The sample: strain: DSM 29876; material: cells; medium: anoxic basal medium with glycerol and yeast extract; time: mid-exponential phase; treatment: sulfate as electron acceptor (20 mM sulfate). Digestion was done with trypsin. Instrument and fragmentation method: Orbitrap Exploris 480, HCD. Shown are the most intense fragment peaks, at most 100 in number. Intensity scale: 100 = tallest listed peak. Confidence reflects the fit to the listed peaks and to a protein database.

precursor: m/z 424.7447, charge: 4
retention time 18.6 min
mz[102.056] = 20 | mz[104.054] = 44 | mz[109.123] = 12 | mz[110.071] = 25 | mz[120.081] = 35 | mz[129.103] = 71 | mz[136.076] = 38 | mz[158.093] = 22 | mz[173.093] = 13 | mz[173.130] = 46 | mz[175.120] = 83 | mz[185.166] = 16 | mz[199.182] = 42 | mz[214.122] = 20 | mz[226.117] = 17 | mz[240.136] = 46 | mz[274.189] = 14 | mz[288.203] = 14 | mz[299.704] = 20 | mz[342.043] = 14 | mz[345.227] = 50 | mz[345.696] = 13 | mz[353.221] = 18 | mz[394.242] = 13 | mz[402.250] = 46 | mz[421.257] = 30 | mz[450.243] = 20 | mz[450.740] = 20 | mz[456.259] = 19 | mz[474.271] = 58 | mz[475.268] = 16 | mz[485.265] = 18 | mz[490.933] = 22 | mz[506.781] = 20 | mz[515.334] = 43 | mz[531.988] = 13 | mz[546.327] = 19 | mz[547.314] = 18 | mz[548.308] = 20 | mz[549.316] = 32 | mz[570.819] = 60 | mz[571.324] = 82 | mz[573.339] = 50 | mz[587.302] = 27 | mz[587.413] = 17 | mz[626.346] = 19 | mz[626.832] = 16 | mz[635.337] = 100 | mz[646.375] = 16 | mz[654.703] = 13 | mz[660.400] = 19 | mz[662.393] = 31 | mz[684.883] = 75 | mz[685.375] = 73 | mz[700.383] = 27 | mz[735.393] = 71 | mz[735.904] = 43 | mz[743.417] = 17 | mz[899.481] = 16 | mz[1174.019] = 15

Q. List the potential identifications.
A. ILTVEHRLYPEAVR [near certain]

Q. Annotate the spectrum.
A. imm(E) at 102.056 | imm(H) at 110.071 | imm(Y) at 136.076 | y1-NH3 at 158.093 | y1 at 175.120 | a2 at 199.182 | y2 at 274.189 | y3 at 345.227 | y4-H2O at 456.259 | y4 at 474.271 | y9++ at 570.819 | y5 at 571.324 | y10-H2O++ at 626.346 | y10-NH3++ at 626.832 | y10++ at 635.337 | y11++ at 684.883 | y12++ at 735.393

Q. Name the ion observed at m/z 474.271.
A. m/z 474.271: y4, the last 4 residues (EAVR), charge 1+.